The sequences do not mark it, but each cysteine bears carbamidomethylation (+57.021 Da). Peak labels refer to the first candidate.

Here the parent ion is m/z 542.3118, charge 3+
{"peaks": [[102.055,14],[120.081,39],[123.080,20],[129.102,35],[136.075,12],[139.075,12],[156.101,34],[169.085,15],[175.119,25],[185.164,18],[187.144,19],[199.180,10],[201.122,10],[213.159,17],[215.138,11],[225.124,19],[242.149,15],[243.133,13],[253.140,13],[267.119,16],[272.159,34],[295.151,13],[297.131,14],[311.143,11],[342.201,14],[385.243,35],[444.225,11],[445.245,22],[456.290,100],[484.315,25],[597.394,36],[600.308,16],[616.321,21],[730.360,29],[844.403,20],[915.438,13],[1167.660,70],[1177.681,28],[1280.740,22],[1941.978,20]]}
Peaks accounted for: 175.119 is y1 +R | 456.290 is y4 +PAL | 616.321 is y5 +C | 730.360 is y6 +N | 844.403 is y7 +N | 915.438 is y8 +A | 272.159 is b2 +AK(lac) | 385.243 is b3 +L | 484.315 is b4 +V | 597.394 is b5 +I
Leading candidate: AK(lac)LVILANNCPALR
Confidence: likely
Neutral mass: 1623.914 Da

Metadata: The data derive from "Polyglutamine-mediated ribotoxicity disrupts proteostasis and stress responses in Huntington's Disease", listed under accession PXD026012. Species listed for the study: Homo sapiens and Mus musculus. Protease: trypsin. Multiply charged fragments may be listed at their singly charged m/z, since the data were charge-deconvoluted.